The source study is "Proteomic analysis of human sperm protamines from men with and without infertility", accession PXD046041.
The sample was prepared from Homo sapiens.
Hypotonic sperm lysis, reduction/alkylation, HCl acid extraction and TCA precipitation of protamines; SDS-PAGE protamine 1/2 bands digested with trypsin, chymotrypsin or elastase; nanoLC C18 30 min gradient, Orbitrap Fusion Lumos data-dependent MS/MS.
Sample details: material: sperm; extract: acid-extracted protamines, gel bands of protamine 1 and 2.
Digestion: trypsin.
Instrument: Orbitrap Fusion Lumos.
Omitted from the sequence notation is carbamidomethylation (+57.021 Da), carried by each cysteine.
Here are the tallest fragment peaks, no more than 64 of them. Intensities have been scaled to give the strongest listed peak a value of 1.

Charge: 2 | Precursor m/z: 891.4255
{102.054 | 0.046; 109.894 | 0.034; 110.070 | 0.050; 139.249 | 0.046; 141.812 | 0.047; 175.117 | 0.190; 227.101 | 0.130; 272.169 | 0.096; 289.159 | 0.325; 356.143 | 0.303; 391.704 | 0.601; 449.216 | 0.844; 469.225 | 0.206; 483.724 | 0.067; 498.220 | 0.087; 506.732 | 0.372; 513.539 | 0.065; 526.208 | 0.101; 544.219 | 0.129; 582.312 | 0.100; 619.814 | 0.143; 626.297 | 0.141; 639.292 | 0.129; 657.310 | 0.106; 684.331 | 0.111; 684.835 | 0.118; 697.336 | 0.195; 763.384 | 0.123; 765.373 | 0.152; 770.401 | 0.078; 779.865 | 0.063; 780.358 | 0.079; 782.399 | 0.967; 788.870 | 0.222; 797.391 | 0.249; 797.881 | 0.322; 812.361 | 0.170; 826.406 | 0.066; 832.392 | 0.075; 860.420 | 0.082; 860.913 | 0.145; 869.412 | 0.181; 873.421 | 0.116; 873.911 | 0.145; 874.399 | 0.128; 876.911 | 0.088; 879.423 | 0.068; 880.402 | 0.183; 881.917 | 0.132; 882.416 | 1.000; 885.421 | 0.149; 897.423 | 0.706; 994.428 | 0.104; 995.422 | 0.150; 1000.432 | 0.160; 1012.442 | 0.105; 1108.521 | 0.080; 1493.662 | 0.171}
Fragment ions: 175.117 = y1 +R; 289.159 = y2 +N; 782.399 = y6; 897.423 = y7 +D; 449.216 = y7++; 1012.442 = y8 +N(deam); 506.732 = y8++; 619.814 = y10++ +LL; 684.331 = y11++ +E; 797.391 = y13++ +PE; 544.219 = b5; 657.310 = b6 +L; 770.401 = b7 +L; 885.421 = b8 +N(deam); 1000.432 = b9 +D; 1493.662 = b13; 765.373 = y6-NH3; 879.423 = y7-H2O; 880.402 = y7-NH3; 994.428 = y8-H2O; 995.422 = y8-NH3; 498.220 = y8-NH3++; 1108.521 = y9-NH3; 788.870 = y13-NH3++; 832.392 = y14-NH3++; 526.208 = b5-H2O; 639.292 = b6-H2O; 882.416 = parent-H2O++; 227.101 = internal-PE; 356.143 = internal-PEE; 469.225 = internal-PEEL; 582.312 = internal-PEELL; 697.336 = internal-PEELLN(deam); 102.054 = E immonium; 110.070 = H immonium; 684.835 = y11++ isotope
Candidates:
1. TSPEELLN(deam)DHARENR (prob. 0.99)
PTMs: deamidation on N8
Calculated mass: 1780.8340 Da
Share of listed intensity explained: 74%
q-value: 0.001
Precursor neutral mass: 1780.836 Da
Residues whose order the peaks leave open: T1-S2, P3-E4, H10-E13